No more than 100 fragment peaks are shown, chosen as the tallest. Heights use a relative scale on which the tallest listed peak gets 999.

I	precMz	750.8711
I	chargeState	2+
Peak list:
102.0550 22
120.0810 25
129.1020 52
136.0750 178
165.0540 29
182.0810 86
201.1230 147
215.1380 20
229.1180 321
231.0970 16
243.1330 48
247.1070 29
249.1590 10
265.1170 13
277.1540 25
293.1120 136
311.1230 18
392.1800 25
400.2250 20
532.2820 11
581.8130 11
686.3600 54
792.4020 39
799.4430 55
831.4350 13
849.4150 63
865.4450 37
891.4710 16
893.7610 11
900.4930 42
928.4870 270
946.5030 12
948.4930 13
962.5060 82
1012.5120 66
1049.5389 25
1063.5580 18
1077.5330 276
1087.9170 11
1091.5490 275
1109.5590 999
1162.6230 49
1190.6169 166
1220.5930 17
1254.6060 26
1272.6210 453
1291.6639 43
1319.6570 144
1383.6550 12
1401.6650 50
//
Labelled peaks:
mz,ion
102.0550,imm(E)
120.0810,imm(F)
136.0750,imm(Y)
182.0810,y1
201.1230,a2
215.1380,internal EL-CO
229.1180,b2
243.1330,internal EL
293.1120,y2-H2O
311.1230,y2
392.1800,b3
686.3600,internal PFRVGE
792.4020,b6
865.4450,y7
891.4710,b7
948.4930,b8
1012.5120,y8
1049.5389,a9
1077.5330,b9
1091.5490,y9-H2O
1109.5590,y9
1162.6230,a10
1190.6169,b10
1254.6060,y10-H2O
1272.6210,y10
1291.6639,a11
1319.6570,b11
1383.6550,y11-H2O
1401.6650,y11
Match: VEYPFRVGELEY (very high, 99%)
Molecular formula: C71H101N15O21
Precursor error: -1.3 ppm
Explained intensity: 82%
Protein match: TPR and ankyrin repeat-containing protein 1 (TRANK1, O15050)
Measured neutral mass: 1499.728 Da
Residues whose order the peaks leave open: none

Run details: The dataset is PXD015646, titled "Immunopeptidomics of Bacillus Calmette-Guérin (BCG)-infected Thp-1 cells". Sample conditions: organism: Homo sapiens infected with Mycobacterium bovis BCG; strain: THP-1; material: macrophage-like cells (PMA-differentiated); treatment: infection with BCG-GFP; extract: HLA class I-bound peptides (W6/32 immunoprecipitation); fraction: pooled even HPLC fractions. Protease: none. Run on Orbitrap Fusion Lumos.